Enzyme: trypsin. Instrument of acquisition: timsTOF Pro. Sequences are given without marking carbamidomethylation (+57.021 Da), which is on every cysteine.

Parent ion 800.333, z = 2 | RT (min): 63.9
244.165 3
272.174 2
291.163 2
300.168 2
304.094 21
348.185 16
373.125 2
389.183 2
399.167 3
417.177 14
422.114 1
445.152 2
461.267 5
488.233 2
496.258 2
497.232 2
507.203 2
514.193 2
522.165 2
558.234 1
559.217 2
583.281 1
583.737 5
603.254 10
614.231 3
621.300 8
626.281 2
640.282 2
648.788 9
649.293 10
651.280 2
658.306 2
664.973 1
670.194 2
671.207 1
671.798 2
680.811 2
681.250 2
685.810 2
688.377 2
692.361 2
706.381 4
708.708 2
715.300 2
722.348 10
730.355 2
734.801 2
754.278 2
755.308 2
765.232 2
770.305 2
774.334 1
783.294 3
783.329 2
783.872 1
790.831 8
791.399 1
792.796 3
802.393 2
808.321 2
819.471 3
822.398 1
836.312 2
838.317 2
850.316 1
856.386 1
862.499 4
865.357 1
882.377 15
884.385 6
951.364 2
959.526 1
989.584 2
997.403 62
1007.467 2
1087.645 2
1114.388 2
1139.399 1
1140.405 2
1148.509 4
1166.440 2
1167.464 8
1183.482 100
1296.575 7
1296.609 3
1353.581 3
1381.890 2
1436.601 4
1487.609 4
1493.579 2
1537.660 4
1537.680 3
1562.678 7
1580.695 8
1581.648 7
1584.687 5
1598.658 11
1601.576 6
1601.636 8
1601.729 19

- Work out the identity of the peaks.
  y3 +SGK 291.163
y4 +G 348.185
y5 +I 461.267
y6 +C 621.300
y7 +T 722.348
y8 +C 882.377
y9 +D 997.403
y10 +W 1183.482
y11 +I 1296.575
y11²⁺ 648.788
b3 +DGM 304.094
b4 +I 417.177
b5 +W 603.254
b9 1139.399
y8-NH3 865.357
y10-NH3 1166.440
y10-NH3²⁺ 583.737
y11-NH3²⁺ 640.282
b4-H2O 399.167
a4 389.183
internal IW-CO 272.174
internal IW 300.168
internal CTC 422.114
internal GMIW 488.233
y11²⁺+i 649.293
b9+i 1140.405

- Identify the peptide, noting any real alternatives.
  - DGMIWDCTCIGSGK [secure, 99%]

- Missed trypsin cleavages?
  None were missed.

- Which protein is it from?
  Fibronectin (A0A8C2EHL3, Cyprinus carpio), residues 120 to 133 (not unique: other genes encoding it, 52).

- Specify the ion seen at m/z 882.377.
  The ion y8 accounts for m/z 882.377: the last 8 residues (CTCIGSGK), charge 1+.

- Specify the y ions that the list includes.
  y3, y4, y5, y6, y7, y8, y9, y10 and y11.